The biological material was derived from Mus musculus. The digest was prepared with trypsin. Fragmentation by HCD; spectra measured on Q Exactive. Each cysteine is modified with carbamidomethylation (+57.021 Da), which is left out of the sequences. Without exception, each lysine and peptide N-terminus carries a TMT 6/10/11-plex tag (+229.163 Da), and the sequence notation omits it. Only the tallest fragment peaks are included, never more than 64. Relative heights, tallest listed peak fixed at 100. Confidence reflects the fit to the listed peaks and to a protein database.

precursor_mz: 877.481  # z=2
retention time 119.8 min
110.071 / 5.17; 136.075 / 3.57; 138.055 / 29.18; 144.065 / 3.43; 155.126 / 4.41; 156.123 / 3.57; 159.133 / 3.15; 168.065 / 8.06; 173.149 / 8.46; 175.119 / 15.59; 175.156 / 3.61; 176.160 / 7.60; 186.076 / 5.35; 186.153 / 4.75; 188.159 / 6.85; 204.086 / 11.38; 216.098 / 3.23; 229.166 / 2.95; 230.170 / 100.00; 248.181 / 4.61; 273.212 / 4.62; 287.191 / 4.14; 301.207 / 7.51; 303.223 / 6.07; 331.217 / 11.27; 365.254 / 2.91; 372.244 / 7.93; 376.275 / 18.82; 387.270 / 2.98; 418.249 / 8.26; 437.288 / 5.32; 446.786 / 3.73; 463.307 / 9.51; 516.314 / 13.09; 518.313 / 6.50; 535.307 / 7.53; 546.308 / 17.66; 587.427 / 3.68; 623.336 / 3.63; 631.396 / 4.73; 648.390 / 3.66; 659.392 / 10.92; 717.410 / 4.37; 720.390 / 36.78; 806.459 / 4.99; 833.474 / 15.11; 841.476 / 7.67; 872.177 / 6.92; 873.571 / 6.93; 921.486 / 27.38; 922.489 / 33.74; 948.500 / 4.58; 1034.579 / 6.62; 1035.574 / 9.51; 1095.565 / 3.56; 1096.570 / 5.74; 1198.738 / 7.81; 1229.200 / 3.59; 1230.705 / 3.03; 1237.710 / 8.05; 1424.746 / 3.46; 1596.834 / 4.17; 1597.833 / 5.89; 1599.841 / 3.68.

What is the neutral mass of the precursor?
The calculation (m/z − 1.00728) × 2 returns 1752.947 Da.

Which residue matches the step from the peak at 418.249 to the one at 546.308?
Peak-to-peak difference 128.059; matches glutamine (Q), residue mass 128.059.

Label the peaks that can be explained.
y1 +K (376.275); y2 +S (463.307); y3 +C (623.336); y4 +P (720.390); y5 +L (833.474); y6 +D (948.500); y7 +F (1095.565); b1 +T (331.217); b2 +S (418.249); b3 +Q (546.308); b4 +L (659.392); b5 +F (806.459); b6 +D (921.486); b7 +L (1034.579); a1 (303.223); a3 (518.313); a4 (631.396); intact tag (230.170)

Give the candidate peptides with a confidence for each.
1. TSQLFDLPCSK (confidence 0.99)

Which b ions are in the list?
b1, b2, b3, b4, b5, b6 and b7.

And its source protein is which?
Ataxin-1 (Atxn1, P54254), residues 641 to 651.

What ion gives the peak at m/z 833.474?
The identity of the m/z 833.474 peak is y5: the last 5 residues (LPCSK), charge 1+.